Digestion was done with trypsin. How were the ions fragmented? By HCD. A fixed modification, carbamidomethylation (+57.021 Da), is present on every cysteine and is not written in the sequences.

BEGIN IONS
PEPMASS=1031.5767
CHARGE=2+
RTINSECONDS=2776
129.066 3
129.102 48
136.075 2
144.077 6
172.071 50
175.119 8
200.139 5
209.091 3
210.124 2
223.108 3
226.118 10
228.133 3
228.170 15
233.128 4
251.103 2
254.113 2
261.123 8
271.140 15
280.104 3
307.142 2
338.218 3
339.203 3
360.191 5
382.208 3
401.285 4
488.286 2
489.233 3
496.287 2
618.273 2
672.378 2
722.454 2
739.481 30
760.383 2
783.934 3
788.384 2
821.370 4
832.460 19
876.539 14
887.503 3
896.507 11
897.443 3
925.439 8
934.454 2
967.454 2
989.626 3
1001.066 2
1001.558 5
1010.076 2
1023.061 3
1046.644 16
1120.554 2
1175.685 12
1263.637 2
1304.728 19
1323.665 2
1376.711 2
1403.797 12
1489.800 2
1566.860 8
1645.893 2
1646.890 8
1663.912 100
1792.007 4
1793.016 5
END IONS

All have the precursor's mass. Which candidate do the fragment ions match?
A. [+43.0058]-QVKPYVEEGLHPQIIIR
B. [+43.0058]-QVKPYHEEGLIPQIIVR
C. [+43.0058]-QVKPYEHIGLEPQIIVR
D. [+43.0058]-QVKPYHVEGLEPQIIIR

Choice A, [+43.0058]-QVKPYVEEGLHPQIIIR. The counts of b and y ions that match are 19 for A, 12 for B, 13 for C and 14 for D.

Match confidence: 99%
Fragment annotation:
136.08  imm Y
144.08  a1
172.07  b1
175.12  y1
226.12  internal-PQ
228.17  internal-VK
233.13  internal-PY-CO
254.11  b2-NH3
261.12  internal-PY
271.14  b2
339.20  internal-PQI
360.19  internal-PYV
382.21  b3-NH3
401.29  y3
488.29  internal-VKPY
489.23  internal-PYVE
496.29  b4
618.27  internal-PYVEE
722.45  y6-NH3
739.48  y6
783.93  y13(2+)
832.46  y14(2+)
876.54  y7
887.50  y15-H2O(2+)
896.51  y15(2+)
989.63  y8
1023.06  p-NH3(2+)
1046.64  y9
1175.69  y10
1304.73  y11
1323.67  b11
1403.80  y12
1566.86  y13
1645.89  y14-H2O
1646.89  y14-NH3
1663.91  y14
1792.01  y15
1793.02  y15 isotope